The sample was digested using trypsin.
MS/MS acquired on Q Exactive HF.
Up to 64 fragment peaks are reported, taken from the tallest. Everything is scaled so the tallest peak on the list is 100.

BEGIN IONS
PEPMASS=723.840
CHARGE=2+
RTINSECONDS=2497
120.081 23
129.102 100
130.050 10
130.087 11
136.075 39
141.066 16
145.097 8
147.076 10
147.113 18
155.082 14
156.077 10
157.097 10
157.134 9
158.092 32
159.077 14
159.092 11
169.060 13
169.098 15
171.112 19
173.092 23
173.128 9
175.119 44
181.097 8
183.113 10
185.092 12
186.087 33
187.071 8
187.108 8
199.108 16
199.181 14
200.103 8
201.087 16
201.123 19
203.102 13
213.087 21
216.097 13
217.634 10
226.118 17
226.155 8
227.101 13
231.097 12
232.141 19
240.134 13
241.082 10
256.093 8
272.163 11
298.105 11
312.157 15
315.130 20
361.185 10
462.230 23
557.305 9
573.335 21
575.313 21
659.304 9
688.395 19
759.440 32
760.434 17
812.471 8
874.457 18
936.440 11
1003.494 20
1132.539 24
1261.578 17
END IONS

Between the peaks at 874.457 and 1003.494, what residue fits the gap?
Taking the difference yields 129.037, in agreement with glutamate (E), residue mass 129.043.

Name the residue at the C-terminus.
It is arginine (R).

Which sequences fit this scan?
NAEEEDALLTGER (confidence 99%)

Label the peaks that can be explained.
175.12 [y1], 361.19 [y3], 462.23 [y4], 575.31 [y5], 688.40 [y6], 759.44 [y7], 874.46 [y8], 1003.49 [y9], 1132.54 [y10], 1261.58 [y11], 186.09 [b2], 315.13 [b3], 557.31 [y5-H2O], 169.06 [b2-NH3], 298.11 [b3-NH3], 158.09 [a2]

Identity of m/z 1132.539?
m/z 1132.539 represents y10, namely the last 10 residues (EEDALLTGER), charge 1+.

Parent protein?
Alkaline phosphatase (Aud_000430, A0A8E0USV4, Aspergillus udagawae), residues 63 to 75 (not unique: other genes encoding it, 5).